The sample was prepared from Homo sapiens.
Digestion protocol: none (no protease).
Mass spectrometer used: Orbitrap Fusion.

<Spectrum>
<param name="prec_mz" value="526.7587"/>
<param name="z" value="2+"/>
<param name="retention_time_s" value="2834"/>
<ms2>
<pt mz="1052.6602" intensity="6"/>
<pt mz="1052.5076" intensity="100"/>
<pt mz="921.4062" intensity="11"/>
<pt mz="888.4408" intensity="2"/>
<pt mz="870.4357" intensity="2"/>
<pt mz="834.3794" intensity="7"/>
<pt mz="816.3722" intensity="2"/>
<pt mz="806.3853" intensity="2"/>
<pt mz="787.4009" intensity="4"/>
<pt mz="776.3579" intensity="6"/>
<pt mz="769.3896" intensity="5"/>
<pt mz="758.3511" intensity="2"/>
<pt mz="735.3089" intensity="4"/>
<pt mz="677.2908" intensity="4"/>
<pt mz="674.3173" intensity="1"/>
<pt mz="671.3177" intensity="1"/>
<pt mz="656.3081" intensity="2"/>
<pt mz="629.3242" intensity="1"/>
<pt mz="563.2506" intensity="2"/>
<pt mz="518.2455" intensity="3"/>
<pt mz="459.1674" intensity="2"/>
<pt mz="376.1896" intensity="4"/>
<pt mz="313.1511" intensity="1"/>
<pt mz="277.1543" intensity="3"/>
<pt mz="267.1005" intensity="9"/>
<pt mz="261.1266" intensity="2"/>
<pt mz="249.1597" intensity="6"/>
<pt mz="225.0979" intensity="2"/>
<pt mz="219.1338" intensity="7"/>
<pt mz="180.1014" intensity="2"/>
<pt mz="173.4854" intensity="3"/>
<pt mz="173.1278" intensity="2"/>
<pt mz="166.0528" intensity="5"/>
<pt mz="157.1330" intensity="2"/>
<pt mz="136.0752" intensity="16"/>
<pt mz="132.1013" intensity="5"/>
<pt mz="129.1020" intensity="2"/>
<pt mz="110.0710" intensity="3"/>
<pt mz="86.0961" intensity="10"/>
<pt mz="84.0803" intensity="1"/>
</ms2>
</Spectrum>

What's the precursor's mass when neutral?
Using (m/z − 1.00728) × 2, the mass is 1051.503 Da.

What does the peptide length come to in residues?
Residues: 9.

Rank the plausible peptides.
YLM(+15.99)SHSVSL
Est. probability: 0.99
Competing matches: none found

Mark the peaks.
86.0961 immonium L/I | 110.0710 immonium H | 132.1013 y1 | 136.0752 immonium Y | 219.1338 y2 | 249.1597 a2 | 277.1543 b2 | 459.1674 int M(+15.99)SHS | 518.2455 precursor-NH3(2+) | 629.3242 y6 | 735.3089 b6 | 758.3511 y7-H2O | 776.3579 y7 | 806.3853 a7 | 816.3722 b7-H2O | 834.3794 b7 | 921.4062 b8 | 1052.5076 precursor